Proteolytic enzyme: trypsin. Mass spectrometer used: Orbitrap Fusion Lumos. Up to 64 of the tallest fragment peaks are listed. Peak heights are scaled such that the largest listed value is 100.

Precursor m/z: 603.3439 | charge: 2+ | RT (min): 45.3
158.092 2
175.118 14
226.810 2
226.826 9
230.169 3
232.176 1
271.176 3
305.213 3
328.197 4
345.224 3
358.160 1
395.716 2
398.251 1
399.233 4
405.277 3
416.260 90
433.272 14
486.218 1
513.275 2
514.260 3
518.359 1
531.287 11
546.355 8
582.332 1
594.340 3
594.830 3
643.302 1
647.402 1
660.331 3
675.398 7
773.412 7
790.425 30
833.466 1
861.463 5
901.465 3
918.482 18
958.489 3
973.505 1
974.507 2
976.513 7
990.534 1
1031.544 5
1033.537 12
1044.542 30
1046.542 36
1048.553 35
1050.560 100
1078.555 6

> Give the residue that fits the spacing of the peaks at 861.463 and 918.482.
The separation is 57.019, consistent with glycine (G) at residue mass 57.021.

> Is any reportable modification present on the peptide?
Yes: a TMTpro tag on the N-terminus.

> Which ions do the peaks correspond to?
| m/z | ion |
|---|---|
| 416.260 | y4 |
| 790.425 | b4 |
| 918.482 | b6 |
| 175.118 | y1 |
| 433.272 | b1 |
| 531.287 | y5 |
| 546.355 | b2 |
| 675.398 | b3 |
| 773.412 | y7 |
| 861.463 | b5 |
| 399.233 | y4-NH3 |
| 328.197 | y3-NH3 |
| 660.331 | y6 |
| 305.213 | tag ion |
| 594.340 | precursor-H2O^2+ |
| 271.176 | y2-NH3 |
| 345.224 | y3 |
| 405.277 | a1 |
| 514.260 | y5-NH3 |
| 594.830 | precursor-NH3^2+ |
| 158.092 | y1-NH3 |
| 513.275 | y5-H2O |
| 358.160 | internal-IED |
| 518.359 | a2 |
| 647.402 | a3 |
| 398.251 | y4-H2O |
| 833.466 | a5 |
| 643.302 | y6-NH3 |

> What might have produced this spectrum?
1) [TMTpro]-QIEDAGLR (99%)

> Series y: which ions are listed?
y1, y3, y4, y5, y6 and y7.

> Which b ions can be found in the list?
b1, b2, b3, b4, b5 and b6.

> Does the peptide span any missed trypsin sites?
No missed sites.

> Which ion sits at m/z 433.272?
The ion b1 accounts for m/z 433.272: the first residue (Q), charge 1+.